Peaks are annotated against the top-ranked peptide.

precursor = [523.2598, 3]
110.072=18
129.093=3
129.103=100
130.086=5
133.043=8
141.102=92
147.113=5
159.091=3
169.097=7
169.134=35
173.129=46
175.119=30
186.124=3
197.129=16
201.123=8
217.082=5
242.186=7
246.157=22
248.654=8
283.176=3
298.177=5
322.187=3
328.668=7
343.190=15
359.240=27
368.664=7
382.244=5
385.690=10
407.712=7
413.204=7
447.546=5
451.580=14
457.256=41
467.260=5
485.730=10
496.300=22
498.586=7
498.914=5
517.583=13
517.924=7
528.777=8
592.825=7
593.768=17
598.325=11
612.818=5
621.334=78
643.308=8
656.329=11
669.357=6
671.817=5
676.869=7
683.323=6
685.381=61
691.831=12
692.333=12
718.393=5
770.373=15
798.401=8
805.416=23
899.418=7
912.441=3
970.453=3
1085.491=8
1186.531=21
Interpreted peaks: 110.072 [imm. H] | 133.043 [imm. C(cam)] | 175.119 [y1] | 186.124 [b1] | 246.157 [y2] | 248.654 [y4++] | 283.176 [b2] | 298.177 [internal PVT] | 322.187 [internal HLA] | 328.668 [y5++] | 359.240 [y3] | 382.244 [b3] | 385.690 [y6++] | 413.204 [internal PVTD] | 485.730 [y8++] | 496.300 [y4] | 517.583 [parent-NH3+++] | 593.768 [y10++] | 598.325 [b5] | 643.308 [y11++] | 656.329 [y5] | 669.357 [b6] | 683.323 [y12-NH3++] | 691.831 [y12++] | 692.333 [y12++ M+1] | 770.373 [y6] | 798.401 [b7] | 899.418 [y7] | 912.441 [b8] | 970.453 [y8] | 1085.491 [y9] | 1186.531 [y10]
Peptide: (cam)-KPVTDAENC(cam)HLAR
Assignment confidence: weak, 55%
Competing matches: K(cam)PVTDAENC(cam)HLAR [very weak, 35%]
Localization is not certain.
Protein match: Serotransferrin (TF, Q29443); Protein's organism: Bos taurus

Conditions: The specimen is from Homo sapiens. Sample conditions: strain: LN308 glioblastoma cell line; material: conditioned medium (secretome); medium: serum-free DMEM; extract: ethanol-precipitated proteins, tryptic digest. The peptides result from digestion with trypsin. The fragmentation method was HCD, and the measurements were made on Q Exactive.